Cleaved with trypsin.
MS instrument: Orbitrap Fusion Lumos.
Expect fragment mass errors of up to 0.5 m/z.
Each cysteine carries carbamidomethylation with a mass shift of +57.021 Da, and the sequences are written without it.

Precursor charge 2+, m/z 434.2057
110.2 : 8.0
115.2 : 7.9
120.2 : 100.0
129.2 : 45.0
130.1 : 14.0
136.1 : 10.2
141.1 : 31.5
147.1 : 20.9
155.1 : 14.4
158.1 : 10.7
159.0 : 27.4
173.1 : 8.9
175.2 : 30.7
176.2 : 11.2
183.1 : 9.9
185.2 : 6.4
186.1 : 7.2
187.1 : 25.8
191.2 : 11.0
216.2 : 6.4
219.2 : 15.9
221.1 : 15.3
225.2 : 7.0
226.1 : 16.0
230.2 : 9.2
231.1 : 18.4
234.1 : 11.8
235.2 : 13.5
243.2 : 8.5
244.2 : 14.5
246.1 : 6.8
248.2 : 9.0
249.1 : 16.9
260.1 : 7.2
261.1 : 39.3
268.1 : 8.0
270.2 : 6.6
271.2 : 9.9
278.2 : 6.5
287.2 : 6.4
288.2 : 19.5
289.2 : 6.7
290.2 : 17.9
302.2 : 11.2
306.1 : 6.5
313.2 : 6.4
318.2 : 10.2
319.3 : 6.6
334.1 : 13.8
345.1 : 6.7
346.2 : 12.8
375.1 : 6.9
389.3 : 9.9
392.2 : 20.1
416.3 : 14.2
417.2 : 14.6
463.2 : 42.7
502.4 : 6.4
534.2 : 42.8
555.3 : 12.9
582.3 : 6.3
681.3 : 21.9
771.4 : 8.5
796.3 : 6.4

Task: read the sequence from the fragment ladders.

For precursor m/z 434.2057 and charge 2+: neutral mass 866.397 Da.

Here is the y series, read from the C-terminus and starting from water plus a proton (19.018):
y1 147.1: +128.1 = K/Q
y2 261.1: +114.0 = N
y3 392.2: +131.1 = M
y4 463.2: +71.0 = A
y5 534.2: +71.0 = A
y6 681.3: +147.1 = F
y7 796.3: +115.0 = D
From: last y ion; to: whole peptide (MH+); difference: 71.1 = A

b series, reading in from the N-terminus, initial value a proton (1.007):
b? 187.1: +186.1 = a gap that fits W, or A + D, or E + G, or S + V (order open)
b? 334.1: +147.0 = F

The matching peptide is ADFAAMNK; 866.396 Da is its calculated mass. Note that the steps do not separate K from Q.

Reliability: 99%
Fragment ions:
120.2 Imm-F
129.2 y1-18
147.1 y1
159.0 a2
187.1 b2
243.2 y2-18
261.1 y2
306.1 a3
334.1 b3
375.1 y3-17
392.2 y3
463.2 y4
534.2 y5
681.3 y6
796.3 y7